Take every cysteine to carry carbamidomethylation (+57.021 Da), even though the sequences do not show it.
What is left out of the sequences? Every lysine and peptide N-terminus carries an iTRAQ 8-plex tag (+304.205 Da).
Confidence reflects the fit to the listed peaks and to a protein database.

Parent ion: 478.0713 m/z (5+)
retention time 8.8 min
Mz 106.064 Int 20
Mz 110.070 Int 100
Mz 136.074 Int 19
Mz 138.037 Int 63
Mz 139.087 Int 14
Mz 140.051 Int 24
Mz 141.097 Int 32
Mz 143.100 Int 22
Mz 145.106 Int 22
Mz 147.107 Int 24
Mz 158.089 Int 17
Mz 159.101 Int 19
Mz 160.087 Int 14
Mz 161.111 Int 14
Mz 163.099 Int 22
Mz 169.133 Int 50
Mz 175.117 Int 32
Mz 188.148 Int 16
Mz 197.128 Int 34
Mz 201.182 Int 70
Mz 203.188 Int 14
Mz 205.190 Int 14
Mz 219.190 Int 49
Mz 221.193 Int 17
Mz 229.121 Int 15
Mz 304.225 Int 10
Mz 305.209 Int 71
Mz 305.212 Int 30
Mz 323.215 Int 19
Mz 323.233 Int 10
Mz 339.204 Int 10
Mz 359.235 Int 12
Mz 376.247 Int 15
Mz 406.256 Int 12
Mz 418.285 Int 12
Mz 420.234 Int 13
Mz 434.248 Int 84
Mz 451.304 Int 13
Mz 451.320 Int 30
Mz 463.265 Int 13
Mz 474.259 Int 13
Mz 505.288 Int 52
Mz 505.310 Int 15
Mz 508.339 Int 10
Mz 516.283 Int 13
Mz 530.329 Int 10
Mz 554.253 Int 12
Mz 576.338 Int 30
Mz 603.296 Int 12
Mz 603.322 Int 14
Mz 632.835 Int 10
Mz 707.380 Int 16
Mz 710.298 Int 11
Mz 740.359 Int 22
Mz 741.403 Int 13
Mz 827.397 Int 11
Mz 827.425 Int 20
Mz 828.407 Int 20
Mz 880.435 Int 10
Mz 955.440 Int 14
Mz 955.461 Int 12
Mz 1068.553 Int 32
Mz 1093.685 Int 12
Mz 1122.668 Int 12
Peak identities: 110.070 imm H, 175.117 y1, 229.121 y4-NH3++, 305.212 tag ion, 359.235 y3, 406.256 a1, 434.248 b1, 474.259 y4, 505.288 b2, 576.338 b3, 603.322 y5, 632.835 y11++, 740.359 y6, 827.397 y7, 955.461 y8, 1068.553 y9, 1122.668 b5
Proposed peptide: EAANKPVLQSHEDLAR
Confidence in the match: 99%
Molecular formula: C89[13C]14H172N30[15N]2O32
Explained intensity: 33%
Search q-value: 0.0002
Neutral mass: 2385.320 Da

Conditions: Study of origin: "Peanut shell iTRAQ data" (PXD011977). Source organism: Arachis hypogaea. Enzyme: trypsin. Spectra were acquired on TripleTOF 5600.